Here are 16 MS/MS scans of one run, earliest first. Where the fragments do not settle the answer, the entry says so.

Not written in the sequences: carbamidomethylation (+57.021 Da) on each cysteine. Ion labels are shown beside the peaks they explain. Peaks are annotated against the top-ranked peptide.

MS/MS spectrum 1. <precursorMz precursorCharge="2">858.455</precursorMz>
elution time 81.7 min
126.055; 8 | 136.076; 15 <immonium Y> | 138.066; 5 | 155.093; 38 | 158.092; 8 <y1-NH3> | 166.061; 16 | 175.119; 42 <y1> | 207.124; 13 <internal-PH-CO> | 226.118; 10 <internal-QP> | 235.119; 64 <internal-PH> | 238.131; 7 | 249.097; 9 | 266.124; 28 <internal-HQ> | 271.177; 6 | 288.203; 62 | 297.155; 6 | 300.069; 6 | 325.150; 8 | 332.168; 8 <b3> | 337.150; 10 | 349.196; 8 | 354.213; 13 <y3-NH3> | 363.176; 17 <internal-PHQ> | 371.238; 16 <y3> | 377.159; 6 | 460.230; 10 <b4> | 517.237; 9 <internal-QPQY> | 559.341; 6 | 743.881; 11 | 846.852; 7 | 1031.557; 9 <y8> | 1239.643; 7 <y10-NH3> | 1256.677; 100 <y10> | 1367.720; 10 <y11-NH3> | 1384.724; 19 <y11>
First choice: PPHQPQYQQQLPVR
Posterior probability: 90%
Could also be: none close

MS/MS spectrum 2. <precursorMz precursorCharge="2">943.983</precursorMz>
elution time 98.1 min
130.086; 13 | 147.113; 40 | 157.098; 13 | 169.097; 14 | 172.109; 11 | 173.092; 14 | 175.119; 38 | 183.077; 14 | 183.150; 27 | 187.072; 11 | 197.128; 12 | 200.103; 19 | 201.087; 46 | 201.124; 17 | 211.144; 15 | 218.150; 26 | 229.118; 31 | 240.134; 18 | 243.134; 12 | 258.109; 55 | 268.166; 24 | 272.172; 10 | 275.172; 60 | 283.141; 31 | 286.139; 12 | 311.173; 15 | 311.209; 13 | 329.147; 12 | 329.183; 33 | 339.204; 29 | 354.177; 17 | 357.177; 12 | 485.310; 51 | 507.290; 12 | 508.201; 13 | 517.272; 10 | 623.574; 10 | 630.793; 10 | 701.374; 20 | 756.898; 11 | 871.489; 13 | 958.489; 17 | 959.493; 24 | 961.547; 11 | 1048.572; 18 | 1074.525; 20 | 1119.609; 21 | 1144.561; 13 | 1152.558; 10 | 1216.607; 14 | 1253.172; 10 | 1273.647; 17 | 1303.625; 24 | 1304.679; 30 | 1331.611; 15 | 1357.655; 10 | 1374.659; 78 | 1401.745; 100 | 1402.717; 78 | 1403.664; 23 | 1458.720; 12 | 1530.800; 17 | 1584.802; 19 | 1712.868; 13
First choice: none found

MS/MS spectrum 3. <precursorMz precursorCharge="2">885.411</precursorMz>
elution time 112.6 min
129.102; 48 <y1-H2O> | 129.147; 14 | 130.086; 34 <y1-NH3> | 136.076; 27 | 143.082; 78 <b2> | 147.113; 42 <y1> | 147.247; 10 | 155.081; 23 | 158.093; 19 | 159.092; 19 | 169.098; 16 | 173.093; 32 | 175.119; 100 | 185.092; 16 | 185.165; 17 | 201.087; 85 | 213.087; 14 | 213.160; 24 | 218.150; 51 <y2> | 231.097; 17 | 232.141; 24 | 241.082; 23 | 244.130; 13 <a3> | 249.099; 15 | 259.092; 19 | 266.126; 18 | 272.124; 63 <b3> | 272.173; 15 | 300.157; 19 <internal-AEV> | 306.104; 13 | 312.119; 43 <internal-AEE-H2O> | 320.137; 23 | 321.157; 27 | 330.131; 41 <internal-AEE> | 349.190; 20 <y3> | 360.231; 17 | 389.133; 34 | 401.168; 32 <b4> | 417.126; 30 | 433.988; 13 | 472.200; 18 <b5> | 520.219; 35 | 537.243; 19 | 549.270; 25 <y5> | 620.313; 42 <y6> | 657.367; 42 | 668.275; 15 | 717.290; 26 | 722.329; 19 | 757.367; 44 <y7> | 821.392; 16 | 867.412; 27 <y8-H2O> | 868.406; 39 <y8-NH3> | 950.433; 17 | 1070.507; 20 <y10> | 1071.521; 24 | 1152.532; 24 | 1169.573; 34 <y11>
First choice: AAEEAEVNAQHAAEMAK
Posterior probability: 99%
Could also be: none close

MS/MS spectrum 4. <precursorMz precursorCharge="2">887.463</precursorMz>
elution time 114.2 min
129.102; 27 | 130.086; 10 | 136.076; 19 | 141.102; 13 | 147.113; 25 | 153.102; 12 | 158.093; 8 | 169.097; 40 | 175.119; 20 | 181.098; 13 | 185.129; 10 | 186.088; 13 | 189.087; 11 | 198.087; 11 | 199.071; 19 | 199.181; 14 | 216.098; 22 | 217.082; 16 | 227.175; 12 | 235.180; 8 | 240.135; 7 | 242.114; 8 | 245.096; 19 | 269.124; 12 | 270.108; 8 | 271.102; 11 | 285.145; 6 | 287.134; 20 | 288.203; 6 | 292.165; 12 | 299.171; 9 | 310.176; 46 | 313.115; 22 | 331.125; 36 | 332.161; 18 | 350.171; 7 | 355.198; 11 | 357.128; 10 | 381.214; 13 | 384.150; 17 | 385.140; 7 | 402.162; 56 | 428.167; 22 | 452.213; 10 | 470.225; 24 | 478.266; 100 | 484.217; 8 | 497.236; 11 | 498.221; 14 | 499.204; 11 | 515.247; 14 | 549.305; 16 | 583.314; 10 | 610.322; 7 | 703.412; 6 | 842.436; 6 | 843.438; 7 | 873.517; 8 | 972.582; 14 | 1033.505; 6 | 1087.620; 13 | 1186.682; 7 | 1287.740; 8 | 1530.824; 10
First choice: no confident match

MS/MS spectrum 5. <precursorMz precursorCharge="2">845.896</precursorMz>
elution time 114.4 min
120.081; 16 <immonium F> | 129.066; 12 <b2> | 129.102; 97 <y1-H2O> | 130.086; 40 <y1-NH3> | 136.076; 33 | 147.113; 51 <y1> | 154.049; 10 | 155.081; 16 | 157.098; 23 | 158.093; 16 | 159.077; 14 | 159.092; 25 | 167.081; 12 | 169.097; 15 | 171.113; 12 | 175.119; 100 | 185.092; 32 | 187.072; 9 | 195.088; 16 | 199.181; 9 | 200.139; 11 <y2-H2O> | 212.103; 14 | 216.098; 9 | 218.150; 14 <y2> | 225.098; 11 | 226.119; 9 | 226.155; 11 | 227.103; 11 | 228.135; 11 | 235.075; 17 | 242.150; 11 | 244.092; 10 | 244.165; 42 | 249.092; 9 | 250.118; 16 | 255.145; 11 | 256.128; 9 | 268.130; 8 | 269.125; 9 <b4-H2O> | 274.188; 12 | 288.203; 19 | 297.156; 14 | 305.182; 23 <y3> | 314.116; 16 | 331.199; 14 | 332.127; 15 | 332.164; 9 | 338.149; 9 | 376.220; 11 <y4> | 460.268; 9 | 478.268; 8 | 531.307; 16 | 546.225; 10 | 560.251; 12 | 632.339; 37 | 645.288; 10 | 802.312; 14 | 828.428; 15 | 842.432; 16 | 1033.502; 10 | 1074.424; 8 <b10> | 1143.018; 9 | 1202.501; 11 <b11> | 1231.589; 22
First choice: AGASCVHFEDQLASAK
Posterior probability: 99%
Could also be: none close

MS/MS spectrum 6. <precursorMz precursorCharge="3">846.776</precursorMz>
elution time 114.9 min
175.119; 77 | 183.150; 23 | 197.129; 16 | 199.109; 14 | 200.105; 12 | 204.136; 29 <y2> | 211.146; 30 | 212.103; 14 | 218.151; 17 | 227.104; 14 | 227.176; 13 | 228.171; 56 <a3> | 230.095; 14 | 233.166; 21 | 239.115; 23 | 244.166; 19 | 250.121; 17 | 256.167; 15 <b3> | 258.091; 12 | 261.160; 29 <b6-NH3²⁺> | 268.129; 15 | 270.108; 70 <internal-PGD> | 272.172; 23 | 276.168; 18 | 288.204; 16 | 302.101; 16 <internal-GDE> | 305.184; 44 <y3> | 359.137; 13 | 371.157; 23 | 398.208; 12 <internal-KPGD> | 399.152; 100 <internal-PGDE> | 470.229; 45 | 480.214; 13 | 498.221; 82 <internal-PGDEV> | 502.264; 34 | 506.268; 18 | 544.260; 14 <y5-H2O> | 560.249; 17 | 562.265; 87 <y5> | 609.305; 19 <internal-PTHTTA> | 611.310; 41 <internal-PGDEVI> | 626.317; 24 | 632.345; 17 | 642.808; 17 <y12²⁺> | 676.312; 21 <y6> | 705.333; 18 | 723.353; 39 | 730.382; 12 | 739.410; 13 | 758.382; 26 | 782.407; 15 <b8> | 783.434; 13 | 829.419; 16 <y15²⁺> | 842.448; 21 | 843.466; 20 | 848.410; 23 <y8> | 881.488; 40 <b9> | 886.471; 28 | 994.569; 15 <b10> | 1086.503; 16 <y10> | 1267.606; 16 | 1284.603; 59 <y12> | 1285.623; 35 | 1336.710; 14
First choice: GVVKPGDEVIFLPTHTTANPCTGK
Posterior probability: 90%
Could also be: none close

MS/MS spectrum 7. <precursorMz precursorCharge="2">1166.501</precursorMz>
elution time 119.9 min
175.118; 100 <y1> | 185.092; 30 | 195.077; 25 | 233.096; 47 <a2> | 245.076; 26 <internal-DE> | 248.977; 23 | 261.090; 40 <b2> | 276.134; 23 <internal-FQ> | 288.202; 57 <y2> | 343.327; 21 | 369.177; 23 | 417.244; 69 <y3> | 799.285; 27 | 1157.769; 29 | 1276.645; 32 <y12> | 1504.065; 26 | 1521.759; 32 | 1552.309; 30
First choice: EMFQEM(ox)DEDGSATITVDELR
Posterior probability: 75%
Could also be: none close

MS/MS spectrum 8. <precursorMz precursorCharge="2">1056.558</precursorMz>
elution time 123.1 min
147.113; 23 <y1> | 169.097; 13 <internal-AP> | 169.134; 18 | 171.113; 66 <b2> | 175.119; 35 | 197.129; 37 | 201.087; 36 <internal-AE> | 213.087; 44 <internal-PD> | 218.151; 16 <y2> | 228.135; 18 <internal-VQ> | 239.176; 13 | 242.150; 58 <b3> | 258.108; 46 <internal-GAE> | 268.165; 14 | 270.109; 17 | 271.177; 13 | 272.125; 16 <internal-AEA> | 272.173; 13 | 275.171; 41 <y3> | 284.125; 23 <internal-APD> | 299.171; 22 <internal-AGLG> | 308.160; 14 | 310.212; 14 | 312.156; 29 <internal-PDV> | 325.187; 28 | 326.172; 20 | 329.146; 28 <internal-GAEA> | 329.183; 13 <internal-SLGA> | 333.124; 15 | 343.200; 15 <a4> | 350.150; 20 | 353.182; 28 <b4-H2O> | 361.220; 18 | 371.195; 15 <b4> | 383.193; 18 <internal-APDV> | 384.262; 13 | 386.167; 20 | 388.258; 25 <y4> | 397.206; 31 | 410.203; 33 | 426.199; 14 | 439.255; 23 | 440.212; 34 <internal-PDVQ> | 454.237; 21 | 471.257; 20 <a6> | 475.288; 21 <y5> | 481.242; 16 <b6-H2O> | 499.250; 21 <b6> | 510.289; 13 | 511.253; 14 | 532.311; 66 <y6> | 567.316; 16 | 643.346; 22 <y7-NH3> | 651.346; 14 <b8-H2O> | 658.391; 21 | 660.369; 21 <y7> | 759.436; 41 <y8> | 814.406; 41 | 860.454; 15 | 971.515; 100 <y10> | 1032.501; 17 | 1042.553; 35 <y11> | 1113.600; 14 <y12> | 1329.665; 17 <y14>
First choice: LGAEAGLGLDTAAPDVQGSLGAK picked at isotope +1
Posterior probability: 99%
Could also be: none close

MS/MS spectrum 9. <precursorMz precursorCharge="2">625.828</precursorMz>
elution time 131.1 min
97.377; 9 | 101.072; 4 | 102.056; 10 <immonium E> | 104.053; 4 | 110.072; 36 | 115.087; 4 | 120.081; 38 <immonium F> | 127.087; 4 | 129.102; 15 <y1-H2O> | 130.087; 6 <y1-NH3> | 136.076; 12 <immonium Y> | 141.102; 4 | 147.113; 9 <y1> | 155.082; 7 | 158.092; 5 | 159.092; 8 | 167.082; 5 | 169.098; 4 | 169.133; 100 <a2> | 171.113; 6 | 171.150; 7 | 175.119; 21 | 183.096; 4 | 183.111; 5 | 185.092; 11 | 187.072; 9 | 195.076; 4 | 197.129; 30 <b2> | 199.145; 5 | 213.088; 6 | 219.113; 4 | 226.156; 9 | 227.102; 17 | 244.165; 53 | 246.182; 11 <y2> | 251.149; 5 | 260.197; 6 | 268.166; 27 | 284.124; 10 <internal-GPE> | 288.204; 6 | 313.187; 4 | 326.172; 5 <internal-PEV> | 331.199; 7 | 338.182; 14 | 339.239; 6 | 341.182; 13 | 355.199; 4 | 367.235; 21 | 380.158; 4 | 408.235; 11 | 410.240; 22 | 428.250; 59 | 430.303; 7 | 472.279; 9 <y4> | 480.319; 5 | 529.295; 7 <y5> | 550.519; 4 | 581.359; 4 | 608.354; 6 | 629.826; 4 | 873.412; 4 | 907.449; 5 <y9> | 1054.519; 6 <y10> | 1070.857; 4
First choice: PVFGGTYGPEVK
Posterior probability: 75%
Could also be: none close

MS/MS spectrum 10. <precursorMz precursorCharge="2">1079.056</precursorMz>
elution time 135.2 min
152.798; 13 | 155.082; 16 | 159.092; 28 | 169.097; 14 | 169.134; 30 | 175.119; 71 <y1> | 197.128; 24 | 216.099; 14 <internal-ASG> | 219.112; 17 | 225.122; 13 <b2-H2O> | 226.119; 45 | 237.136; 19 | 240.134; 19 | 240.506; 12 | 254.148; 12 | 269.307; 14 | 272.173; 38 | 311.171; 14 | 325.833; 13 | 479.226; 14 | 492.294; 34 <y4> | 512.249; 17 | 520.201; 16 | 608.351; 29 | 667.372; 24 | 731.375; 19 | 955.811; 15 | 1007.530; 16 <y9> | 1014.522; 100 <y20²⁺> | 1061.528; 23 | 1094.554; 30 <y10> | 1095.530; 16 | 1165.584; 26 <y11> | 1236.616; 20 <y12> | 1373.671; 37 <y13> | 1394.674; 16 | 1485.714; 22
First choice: ELNTGVAVHAASGELTDAFVR
Posterior probability: 90%
Could also be: none close

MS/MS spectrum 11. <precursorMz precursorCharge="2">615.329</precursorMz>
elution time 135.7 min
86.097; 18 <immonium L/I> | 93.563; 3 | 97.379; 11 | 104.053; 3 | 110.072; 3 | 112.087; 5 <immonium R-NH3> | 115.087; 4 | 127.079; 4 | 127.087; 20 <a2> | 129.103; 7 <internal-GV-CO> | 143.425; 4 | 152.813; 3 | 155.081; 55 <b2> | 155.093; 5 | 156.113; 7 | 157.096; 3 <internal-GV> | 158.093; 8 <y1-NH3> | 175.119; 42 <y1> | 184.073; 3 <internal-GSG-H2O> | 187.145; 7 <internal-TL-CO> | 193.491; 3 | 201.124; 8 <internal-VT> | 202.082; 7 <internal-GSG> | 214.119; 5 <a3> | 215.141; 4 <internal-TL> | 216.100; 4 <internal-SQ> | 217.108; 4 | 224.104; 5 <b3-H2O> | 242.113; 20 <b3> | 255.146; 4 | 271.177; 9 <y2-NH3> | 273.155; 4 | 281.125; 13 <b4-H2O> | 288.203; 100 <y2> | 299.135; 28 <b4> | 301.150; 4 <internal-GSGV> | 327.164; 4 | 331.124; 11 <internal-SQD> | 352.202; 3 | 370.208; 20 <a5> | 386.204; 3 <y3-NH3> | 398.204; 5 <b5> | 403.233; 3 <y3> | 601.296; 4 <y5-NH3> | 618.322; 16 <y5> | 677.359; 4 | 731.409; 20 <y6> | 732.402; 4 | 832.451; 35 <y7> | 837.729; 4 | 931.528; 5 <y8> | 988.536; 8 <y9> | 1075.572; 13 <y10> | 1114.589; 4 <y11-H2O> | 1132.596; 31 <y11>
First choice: PGSGVTLSQDLR
Posterior probability: 99%
Could also be: none close

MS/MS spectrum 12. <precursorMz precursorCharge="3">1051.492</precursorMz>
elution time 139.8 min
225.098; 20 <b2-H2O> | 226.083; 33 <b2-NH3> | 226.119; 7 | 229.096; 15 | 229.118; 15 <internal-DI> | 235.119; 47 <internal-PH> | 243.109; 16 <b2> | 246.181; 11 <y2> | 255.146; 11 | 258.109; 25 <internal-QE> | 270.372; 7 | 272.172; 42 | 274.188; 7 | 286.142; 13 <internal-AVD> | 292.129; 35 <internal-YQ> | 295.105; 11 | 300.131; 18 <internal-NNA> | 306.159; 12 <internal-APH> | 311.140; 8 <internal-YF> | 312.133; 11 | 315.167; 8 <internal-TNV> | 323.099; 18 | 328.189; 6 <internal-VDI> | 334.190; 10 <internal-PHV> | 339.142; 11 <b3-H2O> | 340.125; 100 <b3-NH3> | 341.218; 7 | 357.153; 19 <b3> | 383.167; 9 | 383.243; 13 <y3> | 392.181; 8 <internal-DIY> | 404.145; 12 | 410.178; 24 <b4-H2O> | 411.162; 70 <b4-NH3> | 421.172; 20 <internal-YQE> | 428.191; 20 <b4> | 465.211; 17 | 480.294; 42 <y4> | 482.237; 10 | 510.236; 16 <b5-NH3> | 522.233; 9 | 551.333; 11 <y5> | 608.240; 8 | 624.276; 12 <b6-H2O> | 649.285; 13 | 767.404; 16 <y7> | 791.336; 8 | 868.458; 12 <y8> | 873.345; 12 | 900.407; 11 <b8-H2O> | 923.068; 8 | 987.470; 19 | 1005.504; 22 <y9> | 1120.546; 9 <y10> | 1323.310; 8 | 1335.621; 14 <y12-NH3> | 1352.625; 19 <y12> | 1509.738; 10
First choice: QNNAVDIYQEYFTNVTMDHTSEAPHVK picked at isotope +1
Posterior probability: 85%
Could also be: none close

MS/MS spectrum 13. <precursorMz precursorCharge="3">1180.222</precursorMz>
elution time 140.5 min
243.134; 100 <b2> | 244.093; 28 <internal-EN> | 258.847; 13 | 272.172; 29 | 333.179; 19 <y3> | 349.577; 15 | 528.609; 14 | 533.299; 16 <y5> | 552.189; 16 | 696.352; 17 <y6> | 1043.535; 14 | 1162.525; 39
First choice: IELENEPAFCGLGPSHAAVGM(ox)NNQAAFYSLGEK picked at isotope +1
Posterior probability: 25%
Could also be: IELEN(deam)EPAFCGLGPSHAAVGM(ox)NNQAAFYSLGEK (prob. 10%); IELENEPAFCGLGPSHAAVGM(ox)NN(deam)QAAFYSLGEK (prob. 10%); IELENEPAFCGLGPSHAAVGM(ox)N(deam)NQAAFYSLGEK (prob. 10%)
A deamidated peptide is hard to tell from a heavier isotope of the unmodified one.

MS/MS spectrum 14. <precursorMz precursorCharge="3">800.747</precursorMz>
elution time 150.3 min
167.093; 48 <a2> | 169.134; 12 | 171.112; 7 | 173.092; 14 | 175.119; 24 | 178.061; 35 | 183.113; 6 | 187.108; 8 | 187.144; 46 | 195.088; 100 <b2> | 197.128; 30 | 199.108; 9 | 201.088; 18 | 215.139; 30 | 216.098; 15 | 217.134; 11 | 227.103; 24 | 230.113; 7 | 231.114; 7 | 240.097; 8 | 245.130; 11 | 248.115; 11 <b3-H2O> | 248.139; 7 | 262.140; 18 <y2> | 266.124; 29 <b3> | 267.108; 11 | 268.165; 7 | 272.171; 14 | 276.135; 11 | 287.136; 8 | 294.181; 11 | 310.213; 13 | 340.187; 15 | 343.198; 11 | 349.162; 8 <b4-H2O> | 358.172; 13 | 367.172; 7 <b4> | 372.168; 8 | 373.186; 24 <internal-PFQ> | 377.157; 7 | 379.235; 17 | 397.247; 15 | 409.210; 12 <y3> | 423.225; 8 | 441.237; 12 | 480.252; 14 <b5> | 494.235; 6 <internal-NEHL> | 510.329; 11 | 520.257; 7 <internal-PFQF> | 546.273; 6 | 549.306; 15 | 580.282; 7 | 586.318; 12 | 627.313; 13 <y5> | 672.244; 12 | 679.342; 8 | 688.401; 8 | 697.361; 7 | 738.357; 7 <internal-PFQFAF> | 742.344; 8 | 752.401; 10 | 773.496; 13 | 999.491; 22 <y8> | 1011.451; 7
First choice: GHATLTLVNNEHLPFQFAFDK picked at isotope +1
Posterior probability: 75%
Could also be: GHATLTLVNN(deam)EHLPFQFAFDK (prob. 5%); GHATLTLVN(deam)NEHLPFQFAFDK (prob. 5%)
A deamidated peptide is hard to tell from a heavier isotope of the unmodified one.

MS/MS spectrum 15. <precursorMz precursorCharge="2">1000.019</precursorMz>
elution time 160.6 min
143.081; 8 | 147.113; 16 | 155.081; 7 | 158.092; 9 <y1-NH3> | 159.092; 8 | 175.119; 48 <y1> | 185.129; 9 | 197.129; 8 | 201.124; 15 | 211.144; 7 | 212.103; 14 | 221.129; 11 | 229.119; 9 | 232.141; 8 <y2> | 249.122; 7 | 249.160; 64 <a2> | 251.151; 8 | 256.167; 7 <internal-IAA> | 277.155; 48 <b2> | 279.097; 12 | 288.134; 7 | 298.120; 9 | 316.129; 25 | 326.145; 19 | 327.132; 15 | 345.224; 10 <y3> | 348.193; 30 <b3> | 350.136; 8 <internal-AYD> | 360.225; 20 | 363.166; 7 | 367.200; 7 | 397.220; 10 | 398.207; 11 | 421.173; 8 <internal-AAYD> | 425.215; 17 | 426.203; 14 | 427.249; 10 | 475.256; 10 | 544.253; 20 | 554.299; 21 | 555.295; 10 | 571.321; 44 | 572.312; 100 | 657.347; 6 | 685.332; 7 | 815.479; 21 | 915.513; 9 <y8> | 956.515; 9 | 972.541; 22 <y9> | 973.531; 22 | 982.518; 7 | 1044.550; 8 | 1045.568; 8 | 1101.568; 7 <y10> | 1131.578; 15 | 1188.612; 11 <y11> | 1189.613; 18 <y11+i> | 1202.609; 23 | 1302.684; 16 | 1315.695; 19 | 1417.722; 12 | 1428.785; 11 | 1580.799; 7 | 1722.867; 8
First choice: YIAAYDLSEGPLCTVLGR picked at isotope +1
Posterior probability: 99%
Could also be: none close

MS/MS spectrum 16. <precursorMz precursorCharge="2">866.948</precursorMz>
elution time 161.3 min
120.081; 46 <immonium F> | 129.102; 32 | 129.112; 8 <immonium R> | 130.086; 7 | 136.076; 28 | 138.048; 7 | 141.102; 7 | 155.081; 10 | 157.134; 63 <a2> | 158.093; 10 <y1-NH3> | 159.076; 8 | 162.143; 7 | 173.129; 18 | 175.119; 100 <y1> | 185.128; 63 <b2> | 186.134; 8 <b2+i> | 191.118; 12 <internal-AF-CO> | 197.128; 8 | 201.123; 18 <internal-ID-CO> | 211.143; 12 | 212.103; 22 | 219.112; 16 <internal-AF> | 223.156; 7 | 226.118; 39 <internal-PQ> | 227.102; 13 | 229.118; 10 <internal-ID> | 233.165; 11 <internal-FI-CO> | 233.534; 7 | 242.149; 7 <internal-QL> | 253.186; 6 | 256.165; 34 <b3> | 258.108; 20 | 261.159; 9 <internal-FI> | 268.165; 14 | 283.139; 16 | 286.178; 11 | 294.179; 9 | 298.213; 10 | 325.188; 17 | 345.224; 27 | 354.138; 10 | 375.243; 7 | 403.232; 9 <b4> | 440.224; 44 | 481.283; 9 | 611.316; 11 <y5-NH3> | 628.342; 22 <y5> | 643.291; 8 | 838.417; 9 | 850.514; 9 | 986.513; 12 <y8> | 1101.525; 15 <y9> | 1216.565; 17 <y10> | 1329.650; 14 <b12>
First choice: AIAFIDDLNMPQLDR picked at isotope +1
Posterior probability: 99%
Could also be: none close

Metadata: Species of origin: Chlamydomonas reinhardtii. For digestion, trypsin was used. Instrument = Q Exactive HF; fragmentation = HCD.